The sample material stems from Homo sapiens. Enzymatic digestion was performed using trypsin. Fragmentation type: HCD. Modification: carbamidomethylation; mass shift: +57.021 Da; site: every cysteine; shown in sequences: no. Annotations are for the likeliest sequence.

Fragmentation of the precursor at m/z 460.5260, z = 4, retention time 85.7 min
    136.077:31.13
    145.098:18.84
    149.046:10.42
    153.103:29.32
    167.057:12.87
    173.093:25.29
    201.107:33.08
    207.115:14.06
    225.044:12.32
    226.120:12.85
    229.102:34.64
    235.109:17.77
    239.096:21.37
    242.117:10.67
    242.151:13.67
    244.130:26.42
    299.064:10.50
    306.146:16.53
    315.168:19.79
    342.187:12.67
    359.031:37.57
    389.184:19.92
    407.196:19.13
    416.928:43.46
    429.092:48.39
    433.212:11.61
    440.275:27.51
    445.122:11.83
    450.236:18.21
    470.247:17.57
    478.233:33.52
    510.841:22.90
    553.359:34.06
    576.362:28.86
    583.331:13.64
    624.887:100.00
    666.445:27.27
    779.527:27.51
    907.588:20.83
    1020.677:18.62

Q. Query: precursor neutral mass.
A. M = (m/z − 1.00728) × 4 = 1838.075 Da.

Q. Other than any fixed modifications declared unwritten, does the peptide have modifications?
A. No reportable modification.

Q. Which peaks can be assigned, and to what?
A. {"440.275": "y3", "553.359": "y4", "666.445": "y5", "779.527": "y6", "907.588": "y7", "1020.677": "y8", "510.841": "y8(2+)", "576.362": "y9(2+)", "624.887": "y10(2+)", "416.928": "y10(3+)", "173.093": "b2", "244.130": "b3", "407.196": "b4", "478.233": "b5", "226.120": "b3-18", "389.184": "b4-18", "145.098": "a2", "450.236": "a5", "201.107": "internal PM-28", "207.115": "internal AY-28", "229.102": "internal PM", "235.109": "internal AY", "242.151": "internal LQ", "306.146": "internal AAY", "342.187": "internal IPM", "470.247": "internal PMLQ", "583.331": "internal PMLQL", "136.077": "Y immonium"}

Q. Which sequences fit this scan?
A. TAAYAIPMLQLLLHRK 0.99